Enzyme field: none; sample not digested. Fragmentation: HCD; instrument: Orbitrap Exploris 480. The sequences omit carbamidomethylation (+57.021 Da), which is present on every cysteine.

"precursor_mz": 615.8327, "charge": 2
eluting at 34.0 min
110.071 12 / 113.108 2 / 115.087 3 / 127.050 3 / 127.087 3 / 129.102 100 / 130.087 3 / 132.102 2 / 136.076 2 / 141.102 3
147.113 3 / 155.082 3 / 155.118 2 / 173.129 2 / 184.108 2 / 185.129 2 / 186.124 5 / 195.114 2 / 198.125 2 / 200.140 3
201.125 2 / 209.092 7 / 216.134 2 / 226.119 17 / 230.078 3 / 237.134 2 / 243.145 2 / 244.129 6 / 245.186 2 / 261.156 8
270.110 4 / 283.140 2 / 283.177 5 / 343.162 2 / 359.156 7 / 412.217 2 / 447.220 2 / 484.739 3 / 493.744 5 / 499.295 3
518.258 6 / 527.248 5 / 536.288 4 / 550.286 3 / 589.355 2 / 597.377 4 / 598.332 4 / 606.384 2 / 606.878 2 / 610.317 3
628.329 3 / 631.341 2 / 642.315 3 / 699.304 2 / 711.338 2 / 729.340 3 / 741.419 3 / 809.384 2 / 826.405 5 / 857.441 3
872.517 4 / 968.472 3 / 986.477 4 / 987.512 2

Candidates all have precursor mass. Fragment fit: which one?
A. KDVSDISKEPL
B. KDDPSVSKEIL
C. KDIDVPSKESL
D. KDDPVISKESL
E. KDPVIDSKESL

Select B (KDDPSVSKEIL). In terms of matched b and y ions, the counts are 3 for A, 12 for B, 3 for C, 5 for D and 3 for E.

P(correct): 99%
Fragment annotation:
132.102,y1
216.134,a2
226.119,b2-H2O
244.129,b2
245.186,y2
359.156,b3
484.739,b9-H2O(2+)
493.744,b9(2+)
550.286,b10(2+)
589.355,y5
628.329,internal PSVSKE
642.315,b6
711.338,b7-H2O
729.340,b7
857.441,b8
872.517,y8
968.472,b9-H2O
986.477,b9